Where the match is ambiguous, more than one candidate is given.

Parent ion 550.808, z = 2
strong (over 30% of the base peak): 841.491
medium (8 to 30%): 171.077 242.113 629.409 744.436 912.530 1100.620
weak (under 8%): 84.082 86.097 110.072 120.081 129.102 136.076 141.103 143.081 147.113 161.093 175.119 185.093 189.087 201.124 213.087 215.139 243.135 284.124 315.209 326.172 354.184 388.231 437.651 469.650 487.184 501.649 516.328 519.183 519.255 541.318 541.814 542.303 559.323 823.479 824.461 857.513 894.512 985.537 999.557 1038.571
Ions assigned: K-17 immonium (84.082), L/I immonium (86.097), a2 (161.093), b2-18 (171.077), y1 (175.119), internal PD-28 (185.093), b2 (189.087), internal PD (213.087), b3-18 (242.113), internal APD (284.124), y5^2 (315.209), internal PDL (326.172), y3 (388.231), y4 (516.328), y5 (629.409), y6 (744.436), y7-18 (823.479), y7-17 (824.461), y7 (841.491), y8-18 (894.512), y8 (912.530), y9 (999.557)
Putative peptide: TSAPDLKNVR
Chance of being right: 99%
Lower-ranked matches: none in contention
Backbone bonds with an ion: 8 of 9 | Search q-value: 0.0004 | Protein's organism: Homo sapiens | Measured neutral mass: 1099.601 Da | Stretches of unproven order: N8-V9

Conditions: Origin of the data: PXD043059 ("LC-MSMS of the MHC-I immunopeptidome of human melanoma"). Species: Homo sapiens. Experimental condition: extract: MHC class I immunoprecipitated peptides. Undigested sample; no protease applied. Data acquired on orbitrap.